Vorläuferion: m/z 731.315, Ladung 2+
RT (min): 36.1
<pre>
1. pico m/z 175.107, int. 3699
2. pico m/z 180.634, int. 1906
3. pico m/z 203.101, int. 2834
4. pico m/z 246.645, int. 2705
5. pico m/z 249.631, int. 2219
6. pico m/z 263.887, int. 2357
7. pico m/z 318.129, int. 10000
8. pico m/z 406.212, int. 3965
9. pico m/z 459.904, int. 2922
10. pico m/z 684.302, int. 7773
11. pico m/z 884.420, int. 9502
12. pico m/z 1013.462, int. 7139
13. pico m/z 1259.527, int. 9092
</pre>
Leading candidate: TTDMETVYDMGAK (confidence 99%)
PTMs: none | Calculated mass: 1460.6163 Da | Backbone bonds with an ion: 6 of 12
Annotation: 318.129 is b3 | 884.420 is y8 | 1259.527 is y11 | 684.302 is y6 | 1013.462 is y9 | 406.212 is y4 | 175.107 is a2 | 203.101 is b2

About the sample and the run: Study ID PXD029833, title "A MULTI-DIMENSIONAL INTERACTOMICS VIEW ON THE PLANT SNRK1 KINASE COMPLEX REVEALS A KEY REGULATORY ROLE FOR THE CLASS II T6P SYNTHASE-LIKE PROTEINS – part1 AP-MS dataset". The biological source of the sample is Arabidopsis thaliana. The digestion used trypsin.